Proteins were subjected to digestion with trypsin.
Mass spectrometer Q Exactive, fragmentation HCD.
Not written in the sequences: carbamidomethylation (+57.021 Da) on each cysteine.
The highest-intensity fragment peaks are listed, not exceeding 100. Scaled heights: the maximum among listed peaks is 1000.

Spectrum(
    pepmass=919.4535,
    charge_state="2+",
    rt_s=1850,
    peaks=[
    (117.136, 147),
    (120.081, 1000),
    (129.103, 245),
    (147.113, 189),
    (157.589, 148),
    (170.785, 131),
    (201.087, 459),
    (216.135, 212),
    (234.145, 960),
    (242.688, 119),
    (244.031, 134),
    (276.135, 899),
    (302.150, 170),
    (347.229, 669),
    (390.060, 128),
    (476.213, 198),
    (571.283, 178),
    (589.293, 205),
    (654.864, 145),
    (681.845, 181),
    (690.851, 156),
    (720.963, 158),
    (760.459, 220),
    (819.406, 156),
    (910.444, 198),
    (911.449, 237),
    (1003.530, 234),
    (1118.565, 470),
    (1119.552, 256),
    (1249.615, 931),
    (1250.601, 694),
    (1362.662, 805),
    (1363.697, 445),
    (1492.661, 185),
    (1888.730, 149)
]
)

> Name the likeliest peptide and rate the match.
EAFQLMDQDKDGIISK
Match confidence: 99%

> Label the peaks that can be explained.
immonium F at 120.08, y2 at 234.15, y11 at 1249.62, internal FQ at 276.14, y3 at 347.23, y10 at 1118.57, b2 at 201.09, y1-18 at 129.10, y9 at 1003.53, y7 at 760.46, y2-18 at 216.14, b5 at 589.29, prec-18^2 at 910.44, b4 at 476.21, y1 at 147.11, y12^2 at 681.85, b5-18 at 571.28, y14^2 at 819.41

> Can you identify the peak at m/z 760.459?
Ion: y7. m/z: 760.459. Corresponds to the last 7 residues (KDGIISK), charge 1+.

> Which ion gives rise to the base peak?
Peak at m/z 120.081, assigned immonium F: the immonium ion of phenylalanine.

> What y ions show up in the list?
y1, y2, y3, y7, y9, y10, y11, y12 and y14.